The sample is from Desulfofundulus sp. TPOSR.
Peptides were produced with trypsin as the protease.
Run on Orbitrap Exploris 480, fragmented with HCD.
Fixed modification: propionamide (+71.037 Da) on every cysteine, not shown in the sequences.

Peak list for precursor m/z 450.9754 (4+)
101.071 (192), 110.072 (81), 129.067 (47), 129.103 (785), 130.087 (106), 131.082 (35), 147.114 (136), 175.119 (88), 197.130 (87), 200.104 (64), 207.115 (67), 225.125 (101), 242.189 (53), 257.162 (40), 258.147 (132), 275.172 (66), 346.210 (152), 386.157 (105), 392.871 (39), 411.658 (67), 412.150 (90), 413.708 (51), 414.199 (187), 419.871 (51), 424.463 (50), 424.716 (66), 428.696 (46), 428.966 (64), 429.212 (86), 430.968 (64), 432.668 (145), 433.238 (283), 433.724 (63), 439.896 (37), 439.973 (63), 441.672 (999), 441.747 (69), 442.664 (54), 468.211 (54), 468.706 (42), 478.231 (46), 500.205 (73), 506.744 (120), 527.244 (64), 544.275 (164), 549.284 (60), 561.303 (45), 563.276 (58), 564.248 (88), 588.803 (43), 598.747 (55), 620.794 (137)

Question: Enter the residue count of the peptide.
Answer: It contains 15 residues.

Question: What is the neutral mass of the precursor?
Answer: Taking the proton mass 1.00728 off the m/z and then multiplying by 4 gives 1799.872 Da.

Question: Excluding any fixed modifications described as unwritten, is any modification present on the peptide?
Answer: Yes. Reportable: oxidation on M8.

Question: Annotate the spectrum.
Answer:
* 147.114 = y1 +K
* 275.172 = y2 +Q
* 346.210 = y3 +A
* 433.238 = y4 +S
* 561.303 = y5 +Q
* 242.189 = b2 +LK
* 506.744 = b8²⁺
* 563.276 = b9²⁺ +L
* 620.794 = b10²⁺ +D
* 414.199 = b10³⁺
* 129.103 = y1-H2O
* 130.087 = y1-NH3
* 257.162 = y2-H2O
* 258.147 = y2-NH3
* 544.275 = y5-NH3
* 478.231 = int(KAYD)
* 101.071 = Q immonium
* 110.072 = H immonium

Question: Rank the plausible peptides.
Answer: LKAYDHHM(ox)LDQSAQK
Estimated confidence: 99%

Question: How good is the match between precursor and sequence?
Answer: theoretical_mz=450.9729; error=+5.6 ppm.

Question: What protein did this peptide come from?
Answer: Small ribosomal subunit protein uS10 (rpsJ, A0A1M6G7F8, Desulfofundulus thermosubterraneus), residues 10 to 24.

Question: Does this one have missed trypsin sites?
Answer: The number of missed sites is 1: after K2.

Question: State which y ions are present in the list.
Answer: y1, y2, y3, y4 and y5.